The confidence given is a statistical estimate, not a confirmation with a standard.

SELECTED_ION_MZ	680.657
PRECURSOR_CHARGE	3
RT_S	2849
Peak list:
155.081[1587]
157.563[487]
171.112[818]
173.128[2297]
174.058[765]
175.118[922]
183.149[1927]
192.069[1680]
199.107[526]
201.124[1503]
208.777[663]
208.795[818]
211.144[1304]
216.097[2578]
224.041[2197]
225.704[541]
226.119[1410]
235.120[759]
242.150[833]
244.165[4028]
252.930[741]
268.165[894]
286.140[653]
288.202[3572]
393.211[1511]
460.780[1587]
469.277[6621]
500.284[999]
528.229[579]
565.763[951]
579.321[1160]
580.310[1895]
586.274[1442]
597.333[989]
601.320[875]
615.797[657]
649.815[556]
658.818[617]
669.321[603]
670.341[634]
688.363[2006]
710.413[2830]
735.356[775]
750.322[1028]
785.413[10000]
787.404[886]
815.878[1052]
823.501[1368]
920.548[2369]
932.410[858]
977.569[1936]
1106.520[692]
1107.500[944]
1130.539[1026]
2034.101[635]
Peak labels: 173.128 [a2], 175.118 [y1], 201.124 [b2], 286.140 [internal PST], 288.202 [y2], 393.211 [y7++], 500.284 [y4], 688.363 [y6], 735.356 [b6], 785.413 [y7]
Best hit: SLPHWNSQSSMPSTPDLR
Confidence: 90%
Next best: none in contention
Mods: none | Elemental formula: C87H134N26O29S | Monoisotopic mass: 2038.9531 Da | Intensity explained: 29% | Bond coverage: 7 of 17 | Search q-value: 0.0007 | Order not fixed by the main ion series: S1-L2, P3-N6, S7-M11, S13-T14, P15-D16
Probable second peptide in the scan: AKEDKDLDSQVSQEGLGPLLQPQPK/4 at m/z 680.86, with 244.165 [y2], 469.277 [y4], 597.333 [y5], 710.413 [y6], 823.501 [y7], 977.569 [y9]

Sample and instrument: In terms of species, the sample is from Mus musculus. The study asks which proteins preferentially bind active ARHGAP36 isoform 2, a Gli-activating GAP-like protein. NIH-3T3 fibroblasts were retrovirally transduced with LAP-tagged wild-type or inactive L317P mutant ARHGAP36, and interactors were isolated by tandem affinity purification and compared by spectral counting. Sample conditions: strain: NIH-3T3; material: fibroblast cells; treatment: retroviral transduction of ARHGAP36-LAP; time: 24 hours after transduction; medium: DMEM with 10% calf serum; extract: LAP tandem affinity purification (anti-GFP and S-protein beads), on-bead digest. Enzymatic digestion was performed using trypsin.